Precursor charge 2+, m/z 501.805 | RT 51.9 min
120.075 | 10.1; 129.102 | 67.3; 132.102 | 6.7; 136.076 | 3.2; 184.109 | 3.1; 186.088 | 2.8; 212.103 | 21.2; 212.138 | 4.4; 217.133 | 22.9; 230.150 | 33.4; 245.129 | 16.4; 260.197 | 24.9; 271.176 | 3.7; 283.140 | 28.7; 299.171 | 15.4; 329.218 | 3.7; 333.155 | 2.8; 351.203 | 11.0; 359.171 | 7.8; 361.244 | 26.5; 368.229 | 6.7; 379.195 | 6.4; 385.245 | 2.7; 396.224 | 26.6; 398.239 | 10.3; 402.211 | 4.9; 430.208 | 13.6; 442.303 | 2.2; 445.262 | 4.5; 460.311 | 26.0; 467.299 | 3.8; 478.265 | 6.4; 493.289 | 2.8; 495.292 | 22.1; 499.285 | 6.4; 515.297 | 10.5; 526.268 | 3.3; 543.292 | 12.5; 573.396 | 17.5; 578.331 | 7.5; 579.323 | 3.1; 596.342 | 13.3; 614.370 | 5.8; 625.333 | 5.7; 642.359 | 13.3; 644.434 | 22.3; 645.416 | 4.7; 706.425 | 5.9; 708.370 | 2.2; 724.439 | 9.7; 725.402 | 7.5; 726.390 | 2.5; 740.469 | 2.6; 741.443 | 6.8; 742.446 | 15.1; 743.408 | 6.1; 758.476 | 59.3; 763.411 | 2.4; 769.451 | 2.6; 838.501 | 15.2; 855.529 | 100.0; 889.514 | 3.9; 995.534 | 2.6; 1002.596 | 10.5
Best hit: FPNALVTKL (firm)
PTMs: none
Chemical formula: C48H79N11O12
Theoretical neutral mass: 1001.5910 Da
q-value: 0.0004
Protein match: Protein fem-1 homolog B (FEM1B, Q9UK73)
Position in protein: 509-517
Taxon: Homo sapiens
Order taken from the database: none
Peaks accounted for: 132.102 -> y1; 260.197 -> y2; 361.244 -> y3; 460.311 -> y4; 573.396 -> y5; 644.434 -> y6; 758.476 -> y7; 855.529 -> y8; 245.129 -> b2; 359.171 -> b3; 430.208 -> b4; 543.292 -> b5; 642.359 -> b6; 743.408 -> b7; 442.303 -> y4-H2O; 740.469 -> y7-H2O; 741.443 -> y7-NH3; 838.501 -> y8-NH3; 526.268 -> b5-NH3; 625.333 -> b6-NH3; 725.402 -> b7-H2O; 217.133 -> a2; 402.211 -> a4; 515.297 -> a5; 614.370 -> a6; 493.289 -> parent-NH3++; 1002.596 -> parent; 184.109 -> internal PN-CO; 186.088 -> internal NA; 212.103 -> internal PN; 212.138 -> internal TK-H2O; 230.150 -> internal TK; 283.140 -> internal PNA; 299.171 -> internal NAL; 329.218 -> internal VTK; 385.245 -> internal ALVT; 396.224 -> internal PNAL; 398.239 -> internal NALV; 495.292 -> internal PNALV; 596.342 -> internal PNALVT

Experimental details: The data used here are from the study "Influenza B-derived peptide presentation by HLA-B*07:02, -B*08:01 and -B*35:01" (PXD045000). Sample origin: Homo sapiens. Sample details: strain: C1R.B*35:01; material: B-lymphoblastoid cells; genotype: transfected with HLA-B*35:01; treatment: uninfected; extract: HLA class I peptides immunopurified with W6/32 antibody; fraction: pool 5. The peptides were analyzed without enzymatic digestion. Analysis was carried out on Q Exactive.